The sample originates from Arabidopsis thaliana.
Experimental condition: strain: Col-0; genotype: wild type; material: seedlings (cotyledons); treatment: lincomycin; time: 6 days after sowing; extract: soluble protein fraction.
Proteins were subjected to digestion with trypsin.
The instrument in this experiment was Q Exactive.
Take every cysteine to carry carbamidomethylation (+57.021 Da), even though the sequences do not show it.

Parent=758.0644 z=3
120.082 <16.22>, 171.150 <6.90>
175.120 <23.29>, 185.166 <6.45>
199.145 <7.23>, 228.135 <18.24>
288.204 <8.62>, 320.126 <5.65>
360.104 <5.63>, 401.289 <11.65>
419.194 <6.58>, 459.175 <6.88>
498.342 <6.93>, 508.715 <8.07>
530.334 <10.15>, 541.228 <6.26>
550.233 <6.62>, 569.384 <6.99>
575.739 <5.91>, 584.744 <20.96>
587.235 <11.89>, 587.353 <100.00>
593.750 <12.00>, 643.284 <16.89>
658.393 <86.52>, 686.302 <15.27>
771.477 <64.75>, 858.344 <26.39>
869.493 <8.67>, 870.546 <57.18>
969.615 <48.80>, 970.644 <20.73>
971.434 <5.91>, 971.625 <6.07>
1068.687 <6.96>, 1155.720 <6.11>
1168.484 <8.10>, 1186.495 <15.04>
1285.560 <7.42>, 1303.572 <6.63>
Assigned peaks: 175.120 y1 +R; 288.204 y2 +L; 401.289 y3 +L; 530.334 y4 +E; 587.353 y5 +G; 658.393 y6 +A; 771.477 y7 +L; 870.546 y8 +V; 969.615 y9 +V; 1068.687 y10 +V; 1155.720 y11 +S; 228.135 b2 +VQ; 587.235 b5 +DDE; 686.302 b6 +V; 858.344 b8 +GD; 1303.572 b13; 1186.495 b12-H2O; 1285.560 b13-H2O; 171.150 int. VV-CO; 199.145 int. VV; 360.104 int. DDE; 459.175 int. DDEV
Sequence: VQDDEVGDGTTSVVVLAGELLR
Match probability: 99%
Molecular formula: C96H162N26O37
Monoisotopic mass: 2271.1594 Da
Protein: T-complex protein 1 subunit beta (CCT2, Q940P8)
Protein's organism: Arabidopsis thaliana
Residues the ladder does not order: V1-Q2, D3-E5, G7-D8, G9-T11